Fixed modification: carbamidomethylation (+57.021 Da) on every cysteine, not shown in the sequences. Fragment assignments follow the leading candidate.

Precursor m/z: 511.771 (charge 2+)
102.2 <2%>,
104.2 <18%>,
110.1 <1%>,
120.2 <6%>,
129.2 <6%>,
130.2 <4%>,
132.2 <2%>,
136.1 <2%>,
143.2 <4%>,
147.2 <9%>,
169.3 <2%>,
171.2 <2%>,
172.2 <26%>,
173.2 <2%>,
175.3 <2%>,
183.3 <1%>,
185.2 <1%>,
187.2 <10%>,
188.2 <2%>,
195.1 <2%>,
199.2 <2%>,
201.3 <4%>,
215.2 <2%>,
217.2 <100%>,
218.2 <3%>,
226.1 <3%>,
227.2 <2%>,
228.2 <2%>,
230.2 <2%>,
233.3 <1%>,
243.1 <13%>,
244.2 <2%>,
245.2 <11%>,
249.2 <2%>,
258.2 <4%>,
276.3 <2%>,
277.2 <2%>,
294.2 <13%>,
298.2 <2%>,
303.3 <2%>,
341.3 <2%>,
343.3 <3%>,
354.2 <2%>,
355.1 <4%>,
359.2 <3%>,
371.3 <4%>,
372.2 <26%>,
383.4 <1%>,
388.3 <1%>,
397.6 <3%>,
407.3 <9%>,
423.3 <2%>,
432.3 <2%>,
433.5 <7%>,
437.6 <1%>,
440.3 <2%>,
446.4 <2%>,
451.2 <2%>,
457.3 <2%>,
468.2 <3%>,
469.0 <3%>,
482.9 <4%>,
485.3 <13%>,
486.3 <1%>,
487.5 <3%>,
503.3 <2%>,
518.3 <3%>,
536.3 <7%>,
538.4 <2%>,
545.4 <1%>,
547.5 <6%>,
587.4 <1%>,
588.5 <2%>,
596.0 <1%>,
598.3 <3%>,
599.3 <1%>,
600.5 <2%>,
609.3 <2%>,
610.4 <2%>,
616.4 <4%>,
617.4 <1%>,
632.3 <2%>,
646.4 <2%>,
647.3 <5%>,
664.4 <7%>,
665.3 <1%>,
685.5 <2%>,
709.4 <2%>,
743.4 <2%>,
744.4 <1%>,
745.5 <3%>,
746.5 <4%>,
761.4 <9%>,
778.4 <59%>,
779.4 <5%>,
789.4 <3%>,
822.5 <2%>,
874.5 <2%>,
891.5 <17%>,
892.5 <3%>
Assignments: 147.2 -> y1 +K, 294.2 -> y2 +F, 407.3 -> y3 +I, 536.3 -> y4 +E, 664.4 -> y5 +Q, 778.4 -> y6 +N, 891.5 -> y7 +I, 245.2 -> b2 +MI, 359.2 -> b3 +N, 616.4 -> b5 +QE, 129.2 -> y1-H2O, 518.3 -> y4-H2O, 646.4 -> y5-H2O, 647.3 -> y5-NH3, 761.4 -> y6-NH3, 598.3 -> b5-H2O, 217.2 -> a2, 120.2 -> F immonium, 617.4 -> b5 13C, 665.3 -> y5 13C, 779.4 -> y6 13C, 892.5 -> y7 13C
Call: MINQEIFK (prob. 99%)
Modifications: none; Calculated monoisotopic mass: 1021.5267 Da; Matched intensity: 51%; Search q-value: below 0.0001; Source protein: Uncharacterized protein (SPN3US_0029, G5DEC2); Residues: 1-8; Measured neutral mass: 1021.527 Da

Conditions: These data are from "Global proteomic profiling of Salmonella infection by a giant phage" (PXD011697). The sample analysed here came from Salmonella phage SPN3US. Recorded for this sample: material: cells; medium: M9CA medium with glucose. Cleavage enzyme: trypsin. Measured on Orbitrap Fusion Lumos. Fragment m/z values are accurate only to about 0.5.